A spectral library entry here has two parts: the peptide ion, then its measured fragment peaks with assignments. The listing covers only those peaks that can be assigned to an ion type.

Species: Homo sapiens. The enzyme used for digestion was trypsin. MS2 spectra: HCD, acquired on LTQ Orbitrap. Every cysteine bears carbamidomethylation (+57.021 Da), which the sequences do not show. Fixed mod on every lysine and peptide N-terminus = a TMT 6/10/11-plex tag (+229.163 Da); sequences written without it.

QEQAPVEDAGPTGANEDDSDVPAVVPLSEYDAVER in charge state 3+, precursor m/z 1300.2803
141.102 Th, 50 <internal AP-28>;
169.097 Th, 224 <internal AP>;
175.119 Th, 84 <y1>;
187.071 Th, 93 <internal DA>;
244.093 Th, 96 <internal NE>;
268.165 Th, 341 <internal APV>;
304.161 Th, 48 <y2>;
358.228 Th, 48 <b1>;
367.233 Th, 101 <internal VPAV>;
373.134 Th, 54 <internal EDAG>;
474.266 Th, 275 <y4>;
487.271 Th, 84 <b2>;
615.329 Th, 225 <b3>;
658.372 Th, 65 <a4>;
686.366 Th, 484 <b4>;
752.356 Th, 72 <y6>;
854.492 Th, 48 <a6>;
882.486 Th, 164 <b6>;
968.430 Th, 91 <y8>;
1011.529 Th, 155 <b7>;
1126.556 Th, 238 <b8>;
1178.566 Th, 1000 <y10>;
1197.592 Th, 208 <b9>;
1254.614 Th, 186 <b10>;
1277.635 Th, 271 <y11>;
1376.695 Th, 49 <y12>;
1544.792 Th, 215 <y14>
How sure: confident

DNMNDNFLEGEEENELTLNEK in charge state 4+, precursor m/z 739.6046
120.081 Th, 951 <imm F>;
215.140 Th, 175 <internal LT>;
226.083 Th, 172 <internal EN-18>;
230.171 Th, 245 <cleaved tag>;
244.094 Th, 211 <internal EN>;
259.093 Th, 142 <internal EE>;
376.277 Th, 757 <y1>;
459.242 Th, 176 <b2>;
505.321 Th, 411 <y2>;
590.278 Th, 261 <b3>;
602.336 Th, 156 <y3-17>;
619.363 Th, 1000 <y3>;
704.327 Th, 227 <b4>;
732.446 Th, 420 <y4>;
819.350 Th, 477 <b5>;
833.495 Th, 514 <y5>;
933.396 Th, 605 <b6>;
946.580 Th, 319 <y6>;
1080.459 Th, 362 <b7>;
1193.546 Th, 156 <b8>
How sure: confident